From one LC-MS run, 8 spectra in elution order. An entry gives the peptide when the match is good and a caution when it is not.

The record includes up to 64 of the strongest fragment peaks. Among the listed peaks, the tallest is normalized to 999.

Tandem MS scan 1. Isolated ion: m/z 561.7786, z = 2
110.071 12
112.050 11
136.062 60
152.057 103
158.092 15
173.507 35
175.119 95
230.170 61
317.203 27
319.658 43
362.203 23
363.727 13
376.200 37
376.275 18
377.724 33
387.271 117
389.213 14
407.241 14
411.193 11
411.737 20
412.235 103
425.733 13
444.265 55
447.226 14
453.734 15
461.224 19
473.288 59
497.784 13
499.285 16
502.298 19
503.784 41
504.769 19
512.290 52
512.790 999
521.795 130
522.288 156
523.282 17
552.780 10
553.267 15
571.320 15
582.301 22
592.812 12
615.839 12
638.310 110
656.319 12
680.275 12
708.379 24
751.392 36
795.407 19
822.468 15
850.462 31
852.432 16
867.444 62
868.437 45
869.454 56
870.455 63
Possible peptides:
#1 (+229.16)-SHS(+79.97)DLVR (prob. 0.98)
PTMs: a TMT 6/10/11-plex tag on the N-terminus and phosphorylation on S3
Calculated mass: 1121.5433 Da
Peak labels:
110.071 12 Imm-H
112.050 11 unknown
136.062 60 unknown
152.057 103 unknown
158.092 15 y1-NH3
173.507 35 unknown
175.119 95 y1
230.170 61 intact tag
317.203 27 b1
319.658 43 b4-H3PO4²⁺
362.203 23 unknown
363.727 13 unknown
376.200 37 b5-H3PO4²⁺
376.275 18 unknown
377.724 33 unknown
387.271 117 y3
389.213 14 unknown
407.241 14 unknown
411.193 11 unknown
411.737 20 unknown
412.235 103 unknown
425.733 13 b6-H3PO4²⁺
444.265 55 unknown
447.226 14 unknown
453.734 15 unknown
461.224 19 unknown
473.288 59 unknown
497.784 13 unknown
499.285 16 unknown
502.298 19 y4
503.784 41 unknown
504.769 19 unknown
512.290 52 unknown
512.790 999 p-H3PO4²⁺
521.795 130 unknown
522.288 156 unknown
523.282 17 b3-H3PO4
552.780 10 p-H2O²⁺
553.267 15 p-NH3²⁺
571.320 15 y5-H3PO4
582.301 22 unknown
592.812 12 unknown
615.839 12 unknown
638.310 110 b4-H3PO4
656.319 12 unknown
680.275 12 unknown
708.379 24 y6-H3PO4
751.392 36 b5-H3PO4
795.407 19 unknown
822.468 15 unknown
850.462 31 b6-H3PO4
852.432 16 unknown
867.444 62 unknown
868.437 45 unknown
869.454 56 unknown
870.455 63 unknown

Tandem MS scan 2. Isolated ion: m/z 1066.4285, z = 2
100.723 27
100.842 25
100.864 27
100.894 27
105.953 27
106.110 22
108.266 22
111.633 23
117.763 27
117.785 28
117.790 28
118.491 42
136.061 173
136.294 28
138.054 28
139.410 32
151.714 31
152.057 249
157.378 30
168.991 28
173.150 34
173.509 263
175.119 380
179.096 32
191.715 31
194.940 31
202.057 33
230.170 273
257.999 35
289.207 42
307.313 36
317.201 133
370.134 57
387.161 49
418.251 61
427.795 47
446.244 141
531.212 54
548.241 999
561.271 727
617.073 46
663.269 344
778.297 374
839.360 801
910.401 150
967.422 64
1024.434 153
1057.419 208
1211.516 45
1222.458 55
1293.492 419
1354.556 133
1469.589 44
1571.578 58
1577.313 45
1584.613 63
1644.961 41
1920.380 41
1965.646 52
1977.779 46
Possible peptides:
#1 (+229.16)-SEDYDAGGSQDDDGSNDR (prob. 0.99)
PTMs: a TMT 6/10/11-plex tag on the N-terminus
Calculated mass: 2130.8413 Da
Peak labels:
100.723 27 unknown
100.842 25 unknown
100.864 27 unknown
100.894 27 unknown
105.953 27 unknown
106.110 22 unknown
108.266 22 unknown
111.633 23 unknown
117.763 27 unknown
117.785 28 unknown
117.790 28 unknown
118.491 42 unknown
136.061 173 unknown
136.294 28 unknown
138.054 28 unknown
139.410 32 unknown
151.714 31 unknown
152.057 249 unknown
157.378 30 unknown
168.991 28 unknown
173.150 34 unknown
173.509 263 unknown
175.119 380 y1
179.096 32 unknown
191.715 31 unknown
194.940 31 unknown
202.057 33 unknown
230.170 273 intact tag
257.999 35 unknown
289.207 42 a1
307.313 36 unknown
317.201 133 b1
370.134 57 unknown
387.161 49 y3-NH3
418.251 61 a2
427.795 47 unknown
446.244 141 b2
531.212 54 y5-NH3
548.241 999 y5
561.271 727 b3
617.073 46 unknown
663.269 344 y6
778.297 374 y7
839.360 801 b5
910.401 150 b6
967.422 64 b7
1024.434 153 b8
1057.419 208 p-H2O²⁺
1211.516 45 unknown
1222.458 55 y12
1293.492 419 y13
1354.556 133 b11
1469.589 44 b12
1571.578 58 y15
1577.313 45 unknown
1584.613 63 b13
1644.961 41 unknown
1920.380 41 unknown
1965.646 52 unknown
1977.779 46 unknown

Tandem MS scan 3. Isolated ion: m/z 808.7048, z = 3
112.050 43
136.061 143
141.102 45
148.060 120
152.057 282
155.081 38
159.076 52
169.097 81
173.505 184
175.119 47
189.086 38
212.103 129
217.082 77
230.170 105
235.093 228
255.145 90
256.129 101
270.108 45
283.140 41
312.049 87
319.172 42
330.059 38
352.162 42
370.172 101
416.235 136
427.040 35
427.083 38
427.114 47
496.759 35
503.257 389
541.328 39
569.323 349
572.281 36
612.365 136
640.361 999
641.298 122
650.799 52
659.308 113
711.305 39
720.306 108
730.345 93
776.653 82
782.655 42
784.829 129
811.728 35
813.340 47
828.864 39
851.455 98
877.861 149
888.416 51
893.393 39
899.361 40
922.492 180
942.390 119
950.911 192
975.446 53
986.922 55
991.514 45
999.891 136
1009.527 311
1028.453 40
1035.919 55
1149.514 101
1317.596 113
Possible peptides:
#1 (+229.16)-GGPGAAPGGASPASSSSAASS(+79.97)PSSGR (prob. 0.90)
#2 (+229.16)-GGPGAAPGGASPASSSSAAS(+79.97)SPSSGR (prob. 0.05)
PTMs: a TMT 6/10/11-plex tag on the N-terminus and phosphorylation on S21
Calculated mass: 2423.0917 Da
Peak labels (best match):
112.050 43 unknown
136.061 143 unknown
141.102 45 int(AP-CO)
148.060 120 unknown
152.057 282 unknown
155.081 38 int(GP)
159.076 52 int(AS)
169.097 81 int(AP)
173.505 184 unknown
175.119 47 y1
189.086 38 unknown
212.103 129 int(GPG)
217.082 77 unknown
230.170 105 intact tag
235.093 228 unknown
255.145 90 unknown
256.129 101 int(ASP)
270.108 45 unknown
283.140 41 int(GPGA)
312.049 87 unknown
319.172 42 y3
330.059 38 unknown
352.162 42 unknown
370.172 101 int(PGGAS)
416.235 136 unknown
427.040 35 unknown
427.083 38 unknown
427.114 47 unknown
496.759 35 unknown
503.257 389 y5
541.328 39 a5
569.323 349 b5
572.281 36 y6-H3PO4
612.365 136 a6
640.361 999 b6
641.298 122 unknown
650.799 52 unknown
659.308 113 y7-H3PO4
711.305 39 unknown
720.306 108 unknown
730.345 93 y8-H3PO4
776.653 82 unknown
782.655 42 unknown
784.829 129 unknown
811.728 35 unknown
813.340 47 unknown
828.864 39 unknown
851.455 98 b9
877.861 149 unknown
888.416 51 y10-H3PO4
893.393 39 unknown
899.361 40 y9
922.492 180 b10
942.390 119 unknown
950.911 192 unknown
975.446 53 y11-H3PO4
986.922 55 unknown
991.514 45 b11-H2O
999.891 136 unknown
1009.527 311 b11
1028.453 40 unknown
1035.919 55 unknown
1149.514 101 y13-H3PO4
1317.596 113 y15-H3PO4

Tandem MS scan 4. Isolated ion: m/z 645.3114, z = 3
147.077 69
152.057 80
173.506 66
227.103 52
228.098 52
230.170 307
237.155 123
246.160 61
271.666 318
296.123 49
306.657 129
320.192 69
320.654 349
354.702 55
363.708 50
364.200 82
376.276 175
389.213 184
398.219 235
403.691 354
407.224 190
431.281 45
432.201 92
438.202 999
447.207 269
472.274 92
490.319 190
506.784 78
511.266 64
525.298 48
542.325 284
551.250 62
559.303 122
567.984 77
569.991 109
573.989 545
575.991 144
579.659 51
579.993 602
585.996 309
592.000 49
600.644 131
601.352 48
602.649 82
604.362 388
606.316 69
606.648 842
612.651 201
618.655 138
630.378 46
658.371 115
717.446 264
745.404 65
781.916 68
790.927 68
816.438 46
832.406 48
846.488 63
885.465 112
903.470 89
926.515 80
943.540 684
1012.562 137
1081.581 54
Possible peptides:
#1 (+229.16)-SRS(+79.97)PSS(+79.97)PELNNK(+229.16) (prob. 0.80)
#2 (+229.16)-SRS(+79.97)PS(+79.97)SPELNNK(+229.16) (prob. 0.10)
#3 (+229.16)-S(+79.97)RSPSS(+79.97)PELNNK(+229.16) (prob. 0.05)
Peak labels (best match):
147.077 69 unknown
152.057 80 unknown
173.506 66 unknown
227.103 52 unknown
228.098 52 unknown
230.170 307 intact tag
237.155 123 b2²⁺
246.160 61 unknown
271.666 318 b3-H3PO4²⁺
296.123 49 unknown
306.657 129 unknown
320.192 69 b4-H3PO4²⁺
320.654 349 b3²⁺
354.702 55 unknown
363.708 50 b5-H3PO4²⁺
364.200 82 unknown
376.276 175 y1
389.213 184 unknown
398.219 235 unknown
403.691 354 b5-H2O²⁺
407.224 190 unknown
431.281 45 unknown
432.201 92 unknown
438.202 999 unknown
447.207 269 b6-H3PO4²⁺
472.274 92 y6²⁺
490.319 190 y2
506.784 78 y7-H3PO4²⁺
511.266 64 unknown
525.298 48 unknown
542.325 284 b3-H3PO4
551.250 62 unknown
559.303 122 unknown
567.984 77 unknown
569.991 109 unknown
573.989 545 unknown
575.991 144 unknown
579.659 51 unknown
579.993 602 unknown
585.996 309 unknown
592.000 49 unknown
600.644 131 unknown
601.352 48 unknown
602.649 82 unknown
604.362 388 y3
606.316 69 unknown
606.648 842 unknown
612.651 201 p-H3PO4³⁺
618.655 138 unknown
630.378 46 unknown
658.371 115 unknown
717.446 264 y4
745.404 65 unknown
781.916 68 unknown
790.927 68 unknown
816.438 46 unknown
832.406 48 unknown
846.488 63 y5
885.465 112 unknown
903.470 89 unknown
926.515 80 y6-NH3
943.540 684 y6
1012.562 137 y7-H3PO4
1081.581 54 unknown

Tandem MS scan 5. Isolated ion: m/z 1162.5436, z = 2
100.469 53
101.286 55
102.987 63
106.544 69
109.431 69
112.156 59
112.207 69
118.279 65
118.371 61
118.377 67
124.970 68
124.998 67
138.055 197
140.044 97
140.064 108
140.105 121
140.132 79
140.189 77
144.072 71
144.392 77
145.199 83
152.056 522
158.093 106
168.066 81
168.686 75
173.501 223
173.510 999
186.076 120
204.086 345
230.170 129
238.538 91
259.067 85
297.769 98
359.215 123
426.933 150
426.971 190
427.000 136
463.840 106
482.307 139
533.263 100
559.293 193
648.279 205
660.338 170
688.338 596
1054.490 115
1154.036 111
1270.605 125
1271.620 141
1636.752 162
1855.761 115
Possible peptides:
#1 (+229.16)-EAEEPGPDSENSQENPPLR (prob. 0.90)
PTMs: a TMT 6/10/11-plex tag on the N-terminus
Calculated mass: 2323.0767 Da
Peak labels:
100.469 53 unknown
101.286 55 unknown
102.987 63 unknown
106.544 69 unknown
109.431 69 unknown
112.156 59 unknown
112.207 69 unknown
118.279 65 unknown
118.371 61 unknown
118.377 67 unknown
124.970 68 unknown
124.998 67 unknown
138.055 197 unknown
140.044 97 unknown
140.064 108 unknown
140.105 121 unknown
140.132 79 unknown
140.189 77 unknown
144.072 71 unknown
144.392 77 unknown
145.199 83 unknown
152.056 522 unknown
158.093 106 y1-NH3
168.066 81 unknown
168.686 75 unknown
173.501 223 unknown
173.510 999 unknown
186.076 120 unknown
204.086 345 unknown
230.170 129 intact tag
238.538 91 unknown
259.067 85 unknown
297.769 98 unknown
359.215 123 b1
426.933 150 unknown
426.971 190 unknown
427.000 136 unknown
463.840 106 unknown
482.307 139 y4
533.263 100 unknown
559.293 193 b3
648.279 205 unknown
660.338 170 a4
688.338 596 b4
1054.490 115 b8
1154.036 111 p-NH3²⁺
1270.605 125 y11
1271.620 141 unknown
1636.752 162 y15
1855.761 115 unknown

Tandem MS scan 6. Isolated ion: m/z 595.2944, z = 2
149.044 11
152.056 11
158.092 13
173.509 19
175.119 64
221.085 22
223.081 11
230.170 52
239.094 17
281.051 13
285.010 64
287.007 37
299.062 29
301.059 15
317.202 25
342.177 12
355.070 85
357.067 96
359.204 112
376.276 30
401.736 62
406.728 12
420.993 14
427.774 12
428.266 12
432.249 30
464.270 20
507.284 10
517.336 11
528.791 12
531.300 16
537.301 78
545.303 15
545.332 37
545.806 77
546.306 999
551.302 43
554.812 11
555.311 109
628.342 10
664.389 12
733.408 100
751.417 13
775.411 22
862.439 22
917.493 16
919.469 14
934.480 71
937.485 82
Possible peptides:
#1 (+229.16)-SFSIS(+79.97)PSR (prob. 0.98)
PTMs: a TMT 6/10/11-plex tag on the N-terminus and phosphorylation on S5
Calculated mass: 1188.5743 Da
Peak labels:
149.044 11 unknown
152.056 11 unknown
158.092 13 y1-NH3
173.509 19 unknown
175.119 64 y1
221.085 22 unknown
223.081 11 unknown
230.170 52 intact tag
239.094 17 unknown
281.051 13 unknown
285.010 64 unknown
287.007 37 unknown
299.062 29 unknown
301.059 15 unknown
317.202 25 b1
342.177 12 y3-NH3
355.070 85 unknown
357.067 96 unknown
359.204 112 y3
376.276 30 unknown
401.736 62 unknown
406.728 12 unknown
420.993 14 unknown
427.774 12 unknown
428.266 12 unknown
432.249 30 unknown
464.270 20 b2
507.284 10 unknown
517.336 11 unknown
528.791 12 unknown
531.300 16 unknown
537.301 78 unknown
545.303 15 unknown
545.332 37 unknown
545.806 77 unknown
546.306 999 p-H3PO4²⁺
551.302 43 b3
554.812 11 unknown
555.311 109 unknown
628.342 10 y6-H3PO4
664.389 12 b4
733.408 100 b5-H3PO4
751.417 13 unknown
775.411 22 y7-H3PO4
862.439 22 unknown
917.493 16 b7-H3PO4
919.469 14 unknown
934.480 71 unknown
937.485 82 unknown

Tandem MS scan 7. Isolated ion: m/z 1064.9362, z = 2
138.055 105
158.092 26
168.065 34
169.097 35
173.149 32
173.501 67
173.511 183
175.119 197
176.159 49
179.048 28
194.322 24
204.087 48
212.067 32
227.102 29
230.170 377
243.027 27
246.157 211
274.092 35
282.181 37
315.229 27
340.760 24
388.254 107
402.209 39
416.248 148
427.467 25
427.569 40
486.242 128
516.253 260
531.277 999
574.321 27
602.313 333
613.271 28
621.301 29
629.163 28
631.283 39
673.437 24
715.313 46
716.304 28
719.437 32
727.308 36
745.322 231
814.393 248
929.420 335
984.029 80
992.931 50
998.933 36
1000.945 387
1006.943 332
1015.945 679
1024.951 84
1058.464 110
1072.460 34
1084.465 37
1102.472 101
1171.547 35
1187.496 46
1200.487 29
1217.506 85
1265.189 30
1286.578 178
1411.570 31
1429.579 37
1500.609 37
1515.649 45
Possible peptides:
#1 (+229.16)-WDAPDDELDNDNS(+79.97)SAR (prob. 0.70)
#2 (+229.16)-WDAPDDELDNDNSS(+79.97)AR (prob. 0.25)
Peak labels (best match):
138.055 105 unknown
158.092 26 y1-NH3
168.065 34 unknown
169.097 35 int(AP)
173.149 32 unknown
173.501 67 unknown
173.511 183 unknown
175.119 197 y1
176.159 49 unknown
179.048 28 unknown
194.322 24 unknown
204.087 48 unknown
212.067 32 unknown
227.102 29 unknown
230.170 377 intact tag
243.027 27 unknown
246.157 211 y2
274.092 35 unknown
282.181 37 unknown
315.229 27 unknown
340.760 24 unknown
388.254 107 a1
402.209 39 y4-H3PO4
416.248 148 b1
427.467 25 unknown
427.569 40 unknown
486.242 128 unknown
516.253 260 y5-H3PO4
531.277 999 b2
574.321 27 a3
602.313 333 b3
613.271 28 unknown
621.301 29 unknown
629.163 28 unknown
631.283 39 y6-H3PO4
673.437 24 unknown
715.313 46 unknown
716.304 28 unknown
719.437 32 unknown
727.308 36 unknown
745.322 231 y7-H3PO4
814.393 248 b5
929.420 335 b6
984.029 80 unknown
992.931 50 unknown
998.933 36 unknown
1000.945 387 unknown
1006.943 332 unknown
1015.945 679 p-H3PO4²⁺
1024.951 84 unknown
1058.464 110 b7
1072.460 34 unknown
1084.465 37 unknown
1102.472 101 y10-H3PO4
1171.547 35 b8
1187.496 46 unknown
1200.487 29 unknown
1217.506 85 y11-H3PO4
1265.189 30 unknown
1286.578 178 b9
1411.570 31 unknown
1429.579 37 y13-H3PO4
1500.609 37 y14-H3PO4
1515.649 45 b11

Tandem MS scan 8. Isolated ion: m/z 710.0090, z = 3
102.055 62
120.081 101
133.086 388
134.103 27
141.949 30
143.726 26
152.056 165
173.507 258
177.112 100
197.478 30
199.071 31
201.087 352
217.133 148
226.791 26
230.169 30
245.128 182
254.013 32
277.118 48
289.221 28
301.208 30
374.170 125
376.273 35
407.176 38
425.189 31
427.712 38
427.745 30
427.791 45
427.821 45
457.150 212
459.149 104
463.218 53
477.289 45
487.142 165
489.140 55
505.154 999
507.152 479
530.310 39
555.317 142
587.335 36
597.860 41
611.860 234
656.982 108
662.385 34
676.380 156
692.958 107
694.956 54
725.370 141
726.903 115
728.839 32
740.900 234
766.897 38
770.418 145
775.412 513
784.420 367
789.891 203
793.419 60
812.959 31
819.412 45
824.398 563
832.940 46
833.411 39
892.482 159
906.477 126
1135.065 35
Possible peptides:
#1 (+229.16)-AQTGPLRSS(+79.97)LEESPFEA (prob. 0.60)
#2 (+229.16)-AQTGPLRS(+79.97)SLEESPFEA (prob. 0.40)
Peak labels (best match):
102.055 62 Imm-E
120.081 101 Imm-F
133.086 388 unknown
134.103 27 unknown
141.949 30 unknown
143.726 26 unknown
152.056 165 unknown
173.507 258 unknown
177.112 100 unknown
197.478 30 unknown
199.071 31 unknown
201.087 352 y2-H2O
217.133 148 unknown
226.791 26 unknown
230.169 30 intact tag
245.128 182 unknown
254.013 32 unknown
277.118 48 unknown
289.221 28 unknown
301.208 30 b1
374.170 125 int(PFE)
376.273 35 unknown
407.176 38 unknown
425.189 31 unknown
427.712 38 unknown
427.745 30 unknown
427.791 45 unknown
427.821 45 unknown
457.150 212 unknown
459.149 104 unknown
463.218 53 y4
477.289 45 b7²⁺
487.142 165 unknown
489.140 55 unknown
505.154 999 unknown
507.152 479 unknown
530.310 39 b3
555.317 142 b9-H3PO4²⁺
587.335 36 b4
597.860 41 unknown
611.860 234 b10-H3PO4²⁺
656.982 108 unknown
662.385 34 unknown
676.380 156 b11-H3PO4²⁺
692.958 107 unknown
694.956 54 unknown
725.370 141 b11²⁺
726.903 115 unknown
728.839 32 unknown
740.900 234 b12-H3PO4²⁺
766.897 38 unknown
770.418 145 unknown
775.412 513 unknown
784.420 367 b13-H3PO4²⁺
789.891 203 b12²⁺
793.419 60 unknown
812.959 31 unknown
819.412 45 unknown
824.398 563 b13-H2O²⁺
832.940 46 b14-H3PO4²⁺
833.411 39 b13²⁺
892.482 159 unknown
906.477 126 b15-H3PO4²⁺
1135.065 35 unknown

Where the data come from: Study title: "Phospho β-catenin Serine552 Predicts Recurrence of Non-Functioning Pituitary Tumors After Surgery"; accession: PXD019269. The origin of the sample is Homo sapiens. Protease for the digest: trypsin. Spectra were recorded on LTQ Orbitrap using HCD fragmentation.